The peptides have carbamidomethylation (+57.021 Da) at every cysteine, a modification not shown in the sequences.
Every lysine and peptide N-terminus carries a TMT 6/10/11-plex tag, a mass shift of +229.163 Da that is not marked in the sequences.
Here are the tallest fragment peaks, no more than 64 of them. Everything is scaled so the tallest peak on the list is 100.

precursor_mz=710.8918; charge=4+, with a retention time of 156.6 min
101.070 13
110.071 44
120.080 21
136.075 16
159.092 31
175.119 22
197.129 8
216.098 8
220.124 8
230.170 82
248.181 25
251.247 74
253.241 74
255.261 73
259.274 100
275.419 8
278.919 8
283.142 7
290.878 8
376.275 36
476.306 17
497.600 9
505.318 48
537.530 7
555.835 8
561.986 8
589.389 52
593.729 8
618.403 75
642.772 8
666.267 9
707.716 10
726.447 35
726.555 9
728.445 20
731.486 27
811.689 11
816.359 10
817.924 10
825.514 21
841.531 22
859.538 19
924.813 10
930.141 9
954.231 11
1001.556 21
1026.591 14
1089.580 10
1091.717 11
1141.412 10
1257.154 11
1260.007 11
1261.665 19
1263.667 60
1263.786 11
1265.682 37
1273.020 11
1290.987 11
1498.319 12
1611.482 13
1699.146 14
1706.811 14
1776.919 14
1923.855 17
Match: FVIHVNSPTWGANNSQQLLEK
Conf.: 0.99
Alternative assignments: -
PTMs: only the fixed ones | Calculated monoisotopic mass: 2839.5387 Da | Backbone bonds with an ion: 10 of 20 | Protein: Histone H2A (MGAL_10B002524, A0A8B6DIA6) | Position in protein: 270-290 | Taxon: Mytilus galloprovincialis
Fragment ions:
376.275: y1
505.318: y2
618.403: y3
731.486: y4
859.538: y5
476.306: b2
589.389: b3
726.447: b4
825.514: b5
1026.591: b7
841.531: y5-H2O
817.924: b13-H2O²⁺
101.070: Imm-Q
110.071: Imm-H
120.080: Imm-F
159.092: Imm-W
230.170: cleaved tag

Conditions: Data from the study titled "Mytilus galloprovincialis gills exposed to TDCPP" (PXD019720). Species: Mytilus galloprovincialis. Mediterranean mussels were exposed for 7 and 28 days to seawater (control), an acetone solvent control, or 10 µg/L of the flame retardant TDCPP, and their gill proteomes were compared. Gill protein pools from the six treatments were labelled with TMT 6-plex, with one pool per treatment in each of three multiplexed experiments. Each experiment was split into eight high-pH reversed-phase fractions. Experimental condition: run type: fraction series; material: gills; mixed conditions: control, solvent control (acetone) and TDCPP 10 µg/L at 7 and 28 days; extract: high pH reversed-phase peptide fraction; fraction: fraction 8. Proteolytic enzyme: trypsin. The mass spectrometer used for acquisition was LTQ Orbitrap Elite.